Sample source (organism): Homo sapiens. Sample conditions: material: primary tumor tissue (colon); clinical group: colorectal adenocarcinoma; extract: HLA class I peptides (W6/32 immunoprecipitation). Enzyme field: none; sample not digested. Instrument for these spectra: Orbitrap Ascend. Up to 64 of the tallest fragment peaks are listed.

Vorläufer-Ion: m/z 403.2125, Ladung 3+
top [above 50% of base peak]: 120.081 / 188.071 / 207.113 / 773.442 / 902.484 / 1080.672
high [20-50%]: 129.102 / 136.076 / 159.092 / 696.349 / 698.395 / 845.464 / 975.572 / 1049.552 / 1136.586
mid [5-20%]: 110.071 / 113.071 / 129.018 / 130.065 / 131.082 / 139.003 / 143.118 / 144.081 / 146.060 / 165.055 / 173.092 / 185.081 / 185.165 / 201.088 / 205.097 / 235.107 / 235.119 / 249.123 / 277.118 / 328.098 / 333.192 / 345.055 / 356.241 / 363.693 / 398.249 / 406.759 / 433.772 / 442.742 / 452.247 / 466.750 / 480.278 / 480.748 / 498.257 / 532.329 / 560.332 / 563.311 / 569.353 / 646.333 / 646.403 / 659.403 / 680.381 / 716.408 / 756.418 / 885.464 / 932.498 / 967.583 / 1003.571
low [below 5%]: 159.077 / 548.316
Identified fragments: 120.081 -> imm. F, 131.082 -> a2, 159.077 -> b2, 159.092 -> imm. W, 205.097 -> y1, 333.192 -> y2, 356.241 -> internal RAK, 442.742 -> y7-H2O++, 560.332 -> y4, 659.403 -> y5, 756.418 -> y6-NH3, 773.442 -> y6, 885.464 -> y7-NH3, 902.484 -> y7, 1049.552 -> y8, 1136.586 -> y9
Best match: ASFENVRAKW (confident)
Modifications: none | Calculated monoisotopic mass: 1206.6146 Da | Precursor mass error: +0.9 ppm | Bonds covered: 8 of 9 | Observed mass: 1206.616 Da